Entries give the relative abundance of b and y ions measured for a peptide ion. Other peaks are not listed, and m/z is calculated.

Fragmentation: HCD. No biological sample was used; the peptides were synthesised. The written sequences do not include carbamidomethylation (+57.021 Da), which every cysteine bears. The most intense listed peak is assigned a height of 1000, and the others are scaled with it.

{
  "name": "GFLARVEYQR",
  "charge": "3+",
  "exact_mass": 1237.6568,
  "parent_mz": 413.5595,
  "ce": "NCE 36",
  "Mz": [175.119,205.097,303.178,425.730,461.249,466.241,517.791,591.325,595.283,694.352],
  "i": [304,86,48,64,585,192,1000,29,178,264],
  "annotation": ["y1+","b2+","y2+","y6++","y7++","y3+","y8++","y9++","y4+","y5+"]
}

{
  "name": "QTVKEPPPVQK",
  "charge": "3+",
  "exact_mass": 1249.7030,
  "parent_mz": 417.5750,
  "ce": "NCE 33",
  "Mz": [147.113,230.114,275.171,284.676,374.240,461.771,471.293,568.345,586.320,665.398,683.372,794.441],
  "i": [331,44,272,107,147,38,1000,896,36,363,40,50],
  "annotation": ["y1+","b2+","y2+","y5++","y3+","y8++","y4+","y5+","b5+","y6+","b6+","y7+"]
}

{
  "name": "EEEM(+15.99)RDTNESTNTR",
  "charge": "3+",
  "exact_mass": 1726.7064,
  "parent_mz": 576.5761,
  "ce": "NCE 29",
  "Mz": [175.119,246.132,259.092,276.167,289.648,390.210,411.191,491.257,511.198,575.719,578.289,597.279,670.797,707.332,735.318,799.839,806.299,821.375,907.346,922.422,1021.389,1037.449],
  "i": [53,41,79,77,27,247,8,593,28,48,1000,145,188,408,417,79,23,166,32,37,24,10],
  "annotation": ["y1+","y4++","b2+","y2+","y5++","y3+","y7++","y4+","b8++","b9++","y5+","y10++","y11++","y6+","y12++","y13++","b6+","y7+","b7+","y8+","b8+","y9+"]
}

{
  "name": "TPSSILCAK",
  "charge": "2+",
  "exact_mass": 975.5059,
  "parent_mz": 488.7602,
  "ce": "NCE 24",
  "Mz": [147.113,199.108,218.150,286.140,373.172,378.181,389.710,438.236,486.256,491.265,599.340,604.349,691.381,778.413,875.466],
  "i": [101,323,29,37,41,86,75,1000,62,199,42,137,118,358,46],
  "annotation": ["y1+","b2+","y2+","b3+","b4+","y3+","y7++","y8++","b5+","y4+","b6+","y5+","y6+","y7+","y8+"]
}

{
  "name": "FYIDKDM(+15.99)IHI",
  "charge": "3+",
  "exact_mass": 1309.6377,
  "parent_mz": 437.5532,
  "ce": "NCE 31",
  "Mz": [132.102,269.161,311.139,386.705,444.218,500.760,529.280,582.292,644.307,772.402,887.429],
  "i": [391,892,158,345,688,693,112,233,368,275,1000],
  "annotation": ["y1+","y2+","b2+","y6++","y7++","y8++","y4+","y9++","y5+","y6+","y7+"]
}

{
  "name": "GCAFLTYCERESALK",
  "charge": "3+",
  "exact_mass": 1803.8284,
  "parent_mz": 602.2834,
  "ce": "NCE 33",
  "Mz": [147.113,218.059,260.197,289.096,331.234,352.208,416.730,418.266,436.165,496.745,547.309,578.277,628.801,685.343,703.410,758.877,794.395,832.452,992.483,1155.546,1256.594,1369.678],
  "i": [525,946,270,505,70,11,9,115,41,58,28,327,1000,985,117,920,935,86,261,264,384,96],
  "annotation": ["y1+","b2+","y2+","b3+","y3+","y6++","y7++","y4+","b4+","y8++","y5+","y9++","y10++","y11++","y6+","y12++","y13++","y7+","y8+","y9+","y10+","y11+"]
}

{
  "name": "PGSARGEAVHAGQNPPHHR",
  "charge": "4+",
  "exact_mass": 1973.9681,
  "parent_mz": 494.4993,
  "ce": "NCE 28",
  "Mz": [175.119,312.178,322.175,384.192,406.871,444.885,449.237,471.736,481.744,507.255,517.262,546.290,575.784,607.639,609.802,626.646,643.342,666.824,726.353,757.385,825.421],
  "i": [331,99,613,549,109,397,254,223,482,626,299,631,283,272,320,821,533,1000,235,109,625],
  "annotation": ["y1+","y2+","y5++","y10+++","b13+++","b14+++","y3+","y8++","b10++","y9++","b11++","y4+","y10++","y17+++","b13++","y18+++","y5+","b14++","b8+","y6+","b9+"]
}

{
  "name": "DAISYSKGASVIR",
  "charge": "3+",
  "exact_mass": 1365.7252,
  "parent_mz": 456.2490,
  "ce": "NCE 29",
  "Mz": [175.119,187.071,237.655,288.203,300.155,365.732,387.187,387.271,409.248,474.303,490.780,534.296,545.341,590.838,602.362,626.356,730.457,817.489,980.552,1067.584],
  "i": [94,181,8,41,50,86,17,16,188,82,246,1000,31,444,405,15,72,118,15,9],
  "annotation": ["y1+","b2+","y4++","y2+","b3+","y7++","b4+","y3+","y8++","y4+","y9++","y10++","y5+","y11++","y6+","y12++","y7+","y8+","y9+","y10+"]
}

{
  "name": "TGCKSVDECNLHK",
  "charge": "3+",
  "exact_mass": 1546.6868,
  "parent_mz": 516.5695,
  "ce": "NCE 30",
  "Mz": [147.113,159.076,284.172,336.168,374.668,400.690,439.190,458.203,511.299,551.253,615.301,633.302,671.329,695.316,701.298,723.827,748.329,800.372,915.399,1101.499],
  "i": [446,408,427,413,265,458,159,384,274,309,416,180,694,615,265,1000,563,463,617,363],
  "annotation": ["y1+","b2+","y2+","y5++","b7++","y6++","b8++","y7++","y4+","y9++","y10++","b6+","y5+","y11++","b12++","y12++","b7+","y6+","y7+","y9+"]
}

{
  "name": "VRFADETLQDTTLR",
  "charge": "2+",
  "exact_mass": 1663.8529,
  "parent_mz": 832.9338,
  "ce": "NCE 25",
  "Mz": [175.119,256.177,288.203,389.251,474.282,490.298,588.288,589.309,605.325,718.352,733.384,783.400,819.400,846.468,932.484,947.516,1060.542,1076.558,1175.569,1191.585,1262.622,1276.617,1409.691,1490.749],
  "i": [217,99,21,40,36,995,18,1000,51,125,27,29,56,38,42,151,42,722,639,84,45,24,123,76],
  "annotation": ["y1+","b2+","y2+","y3+","b4+","y4+","b10++","b5+","y5+","b6+","y6+","y13++","b7+","y7+","b8+","y8+","b9+","y9+","b10+","y10+","y11+","b11+","y12+","b13+"]
}

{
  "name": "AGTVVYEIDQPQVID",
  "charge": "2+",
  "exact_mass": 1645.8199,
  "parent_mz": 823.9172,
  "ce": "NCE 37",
  "Mz": [129.066,134.045,230.114,247.129,329.182,428.250,571.309,591.314,720.356,833.440,948.467,1076.526],
  "i": [76,52,653,1000,960,572,403,214,362,191,148,145],
  "annotation": ["b2+","y1+","b3+","y2+","b4+","b5+","y5+","b6+","b7+","b8+","b9+","b10+"]
}

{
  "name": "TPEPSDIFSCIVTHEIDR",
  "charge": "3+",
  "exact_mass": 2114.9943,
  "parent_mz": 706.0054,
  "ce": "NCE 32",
  "Mz": [175.119,199.108,290.146,328.150,335.169,385.693,403.230,425.203,435.227,491.769,512.235,532.273,571.785,615.301,627.262,669.331,688.835,740.346,745.377,770.379,802.891,846.406,857.393,869.448,887.415,894.933,959.454,971.449,974.447,982.532,1007.981,1134.477,1142.562,1229.594,1247.561,1376.663,1489.747],
  "i": [243,690,47,440,114,127,90,7,82,36,12,195,69,207,41,262,342,94,125,398,83,124,10,281,35,1000,111,11,18,83,24,34,65,134,28,95,6],
  "annotation": ["y1+","b2+","y2+","b3+","y5++","y6++","y3+","b4+","y7++","y8++","b5+","y4+","y9++","y10++","b6+","y5+","y11++","b7+","y12++","y6+","y13++","y14++","b15++","y7+","b8+","y15++","y16++","b17++","b9+","y8+","y17++","b10+","y9+","y10+","b11+","y11+","y12+"]
}

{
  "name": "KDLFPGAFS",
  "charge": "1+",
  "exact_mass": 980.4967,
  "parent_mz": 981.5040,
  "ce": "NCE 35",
  "Mz": [244.129,253.118,324.155,357.213,381.177,478.230,504.282,601.334,625.298,658.356,729.393,876.461],
  "i": [289,91,29,116,27,1000,275,25,118,20,121,53],
  "annotation": ["b2+","y2+","y3+","b3+","y4+","y5+","b4+","b5+","y6+","b6+","b7+","b8+"]
}

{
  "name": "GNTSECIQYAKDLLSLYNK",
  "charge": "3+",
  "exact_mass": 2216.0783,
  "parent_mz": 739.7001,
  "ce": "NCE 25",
  "Mz": [147.113,172.072,261.156,273.119,360.151,369.213,424.219,489.194,537.303,547.316,582.835,624.335,649.225,664.366,684.298,737.419,740.840,762.309,784.938,797.383,850.503,864.953,890.367,929.474,965.530,972.990,978.972,1023.514,1093.625,1124.468,1164.662,1327.726,1455.784],
  "i": [47,575,139,339,40,15,130,25,69,109,94,300,9,229,25,242,26,14,200,8,51,588,9,680,99,1000,7,623,34,9,31,32,13],
  "annotation": ["y1+","b2+","y2+","b3+","b4+","y6++","y3+","b5+","y4+","y9++","y10++","y5+","b6+","y11++","b12++","y6+","b13++","b7+","y13++","b14++","y7+","y14++","b8+","y15++","y8+","y16++","b17++","y17++","y9+","b10+","y10+","y11+","y12+"]
}